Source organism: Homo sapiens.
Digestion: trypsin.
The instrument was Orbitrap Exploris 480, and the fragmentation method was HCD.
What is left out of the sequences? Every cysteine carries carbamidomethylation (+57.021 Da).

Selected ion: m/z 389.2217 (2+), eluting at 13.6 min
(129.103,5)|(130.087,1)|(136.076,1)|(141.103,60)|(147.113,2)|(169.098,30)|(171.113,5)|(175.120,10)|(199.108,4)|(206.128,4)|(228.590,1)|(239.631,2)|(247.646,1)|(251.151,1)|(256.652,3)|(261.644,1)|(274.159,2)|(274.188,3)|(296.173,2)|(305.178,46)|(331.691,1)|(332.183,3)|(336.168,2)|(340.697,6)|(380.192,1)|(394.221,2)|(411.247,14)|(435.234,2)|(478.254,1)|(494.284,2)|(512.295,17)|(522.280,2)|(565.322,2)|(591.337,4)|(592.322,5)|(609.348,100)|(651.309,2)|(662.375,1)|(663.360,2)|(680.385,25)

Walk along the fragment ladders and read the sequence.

The precursor appears at m/z 389.2217 with charge 2+; its neutral mass is 776.429 Da.

For the y series, read from the C-terminus and start from water plus a proton (19.018):
y1 175.120: +156.102 = R
y2 274.188: +99.068 = V
y3 411.247: +137.059 = H
y4 512.295: +101.048 = T
y5 609.348: +97.053 = P
y6 680.385: +71.037 = A
From the last y ion up to MH+: 97.05 = P

The spectrum matches PAPTHVR, whose calculated mass is 776.429 Da.

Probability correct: 99%
Assigned peaks: 141.103 [a2+], 169.098 [b2+], 171.113 [int PT-CO], 175.120 [y1+], 199.108 [int PT], 247.646 [y4-H2O++], 256.652 [y4++], 274.188 [y2+], 296.173 [y5-H2O++], 305.178 [y5++], 331.691 [y6-H2O++], 332.183 [y6-NH3++], 336.168 [int PTH], 340.697 [y6++], 394.221 [y3-NH3+], 411.247 [y3+], 435.234 [int PTHV], 494.284 [y4-H2O+], 512.295 [y4+], 591.337 [y5-H2O+], 592.322 [y5-NH3+], 609.348 [y5+], 662.375 [y6-H2O+], 663.360 [y6-NH3+], 680.385 [y6+]